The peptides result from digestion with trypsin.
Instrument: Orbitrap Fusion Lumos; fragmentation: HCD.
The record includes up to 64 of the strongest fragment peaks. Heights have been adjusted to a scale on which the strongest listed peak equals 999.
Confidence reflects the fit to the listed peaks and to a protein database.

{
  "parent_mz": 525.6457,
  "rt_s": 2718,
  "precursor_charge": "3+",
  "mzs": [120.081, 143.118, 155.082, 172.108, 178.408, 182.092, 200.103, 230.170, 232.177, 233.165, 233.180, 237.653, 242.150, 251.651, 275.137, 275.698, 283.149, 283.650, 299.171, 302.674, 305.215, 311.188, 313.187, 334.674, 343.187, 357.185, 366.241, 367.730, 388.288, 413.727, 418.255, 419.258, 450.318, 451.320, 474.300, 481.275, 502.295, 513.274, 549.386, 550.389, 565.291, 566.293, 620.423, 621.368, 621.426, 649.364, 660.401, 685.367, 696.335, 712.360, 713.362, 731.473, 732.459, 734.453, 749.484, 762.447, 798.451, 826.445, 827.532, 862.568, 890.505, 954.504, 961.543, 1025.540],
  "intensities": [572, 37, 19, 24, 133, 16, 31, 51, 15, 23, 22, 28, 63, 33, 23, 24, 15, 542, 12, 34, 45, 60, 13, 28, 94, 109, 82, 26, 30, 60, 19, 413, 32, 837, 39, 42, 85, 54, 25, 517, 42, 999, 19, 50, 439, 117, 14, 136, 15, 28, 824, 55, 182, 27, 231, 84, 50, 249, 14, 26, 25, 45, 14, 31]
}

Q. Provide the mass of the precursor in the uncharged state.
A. It is 1573.915 Da, since (m/z − 1.00728) × 3 gives that value.

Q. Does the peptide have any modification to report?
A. Yes. Modification(s): a TMTpro tag on the N-terminus, oxidation on M2 and a TMTpro tag on K8.

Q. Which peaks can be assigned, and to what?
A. immonium F 120.081 | QA-CO internal 172.108 | QA internal 200.103 | LQ internal 242.150 | y2^2+ 275.698 | QAV internal 299.171 | intact tag 305.215 | LQA internal 313.187 | b1 419.258 | y1 451.320 | b2-CH4SO 502.295 | y2 550.389 | b2 566.293 | y3 621.426 | b3-CH4SO 649.364 | a3 685.367 | b3-NH3 696.335 | b3 713.362 | y4-H2O 731.473 | y4-NH3 732.459 | y4 749.484 | b4-CH4SO 762.447 | a4 798.451 | b4 826.445 | y5 862.568 | b5-CH4SO 890.505 | b5 954.504 | b6-CH4SO 961.543 | b6 1025.540

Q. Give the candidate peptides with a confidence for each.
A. (+304.21)-NM(+15.99)FLQAVK(+304.21) [99%]

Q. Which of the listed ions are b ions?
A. b1, b2, b3, b4, b5 and b6.

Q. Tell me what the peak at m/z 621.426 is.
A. Identity of m/z 621.426: y3 - the last 3 residues (AVK), charge 1+.